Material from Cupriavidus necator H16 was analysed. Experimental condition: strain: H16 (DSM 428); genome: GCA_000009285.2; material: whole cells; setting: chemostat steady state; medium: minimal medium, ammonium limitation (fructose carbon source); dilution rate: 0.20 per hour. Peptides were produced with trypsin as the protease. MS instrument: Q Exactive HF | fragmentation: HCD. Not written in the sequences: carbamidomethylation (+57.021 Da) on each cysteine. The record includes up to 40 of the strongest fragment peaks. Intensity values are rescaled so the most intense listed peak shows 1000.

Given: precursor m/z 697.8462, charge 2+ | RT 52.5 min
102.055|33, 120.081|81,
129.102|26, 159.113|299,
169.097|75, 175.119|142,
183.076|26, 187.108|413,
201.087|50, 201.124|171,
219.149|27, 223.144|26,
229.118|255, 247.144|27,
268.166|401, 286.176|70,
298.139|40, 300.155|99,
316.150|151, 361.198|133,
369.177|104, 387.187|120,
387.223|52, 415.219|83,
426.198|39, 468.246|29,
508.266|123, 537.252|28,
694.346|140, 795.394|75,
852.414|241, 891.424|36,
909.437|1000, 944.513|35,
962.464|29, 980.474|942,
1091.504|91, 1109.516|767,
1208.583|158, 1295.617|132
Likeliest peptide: VSVEAGGTWFWR
Match confidence: 0.99
Mods: none; Elemental formula: C66H91N17O17; Matched intensity: 95%; Bonds covered: 11 of 11; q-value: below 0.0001; From protein: Transketolase, chromosomal (cbbTC, P21725); Position in protein: 613-624; Measured neutral mass: 1393.678 Da; Order taken from the database: none
Assignments: 102.055 [Imm-E], 120.081 [Imm-F], 159.113 [a2], 169.097 [b2-18], 175.119 [y1], 183.076 [internal EA-18], 187.108 [b2], 201.087 [internal EA], 201.124 [internal VE-28], 229.118 [internal VE], 268.166 [b3-18], 286.176 [b3], 298.139 [internal SVE-18], 300.155 [internal VEA], 316.150 [internal SVE], 361.198 [y2], 387.187 [internal SVEA], 387.223 [a4], 415.219 [b4], 468.246 [b5-18], 508.266 [y3], 694.346 [y4], 795.394 [y5], 852.414 [y6], 891.424 [y7-18], 909.437 [y7], 962.464 [y8-18], 980.474 [y8], 1091.504 [y9-18], 1109.516 [y9], 1208.583 [y10], 1295.617 [y11]